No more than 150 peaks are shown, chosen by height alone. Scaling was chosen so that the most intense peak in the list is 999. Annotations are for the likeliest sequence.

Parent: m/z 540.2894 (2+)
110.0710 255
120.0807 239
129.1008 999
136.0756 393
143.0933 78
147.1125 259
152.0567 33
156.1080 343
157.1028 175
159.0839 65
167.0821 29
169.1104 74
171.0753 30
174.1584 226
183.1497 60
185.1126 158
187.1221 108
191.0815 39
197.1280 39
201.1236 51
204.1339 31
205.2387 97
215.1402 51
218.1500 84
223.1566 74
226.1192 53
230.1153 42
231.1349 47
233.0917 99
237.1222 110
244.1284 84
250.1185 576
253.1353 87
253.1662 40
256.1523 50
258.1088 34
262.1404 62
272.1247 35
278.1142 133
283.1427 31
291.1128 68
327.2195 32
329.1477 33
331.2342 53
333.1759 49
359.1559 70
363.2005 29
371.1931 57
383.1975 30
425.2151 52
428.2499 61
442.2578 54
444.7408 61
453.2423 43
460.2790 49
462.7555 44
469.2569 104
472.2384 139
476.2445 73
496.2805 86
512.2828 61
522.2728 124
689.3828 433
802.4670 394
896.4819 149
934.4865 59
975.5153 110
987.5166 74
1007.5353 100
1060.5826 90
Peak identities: 147.1125 is y1 | 218.1500 is y2 | 331.2342 is y3 | 460.2790 is y4 | 689.3828 is y6 | 802.4670 is y7 | 278.1142 is b2 | 129.1008 is y1-H2O | 201.1236 is y2-NH3 | 250.1185 is a2 | 363.2005 is a3 | 359.1559 is int. TQE | 371.1931 is int. QEL | 472.2384 is int. ITQE | 136.0756 is immonium Y
Assignment: NYITQELAK [99%]
Molecular formula: C48H78N12O16
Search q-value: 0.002
Observed mass: 1078.564 Da

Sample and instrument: Proteolysis: trypsin.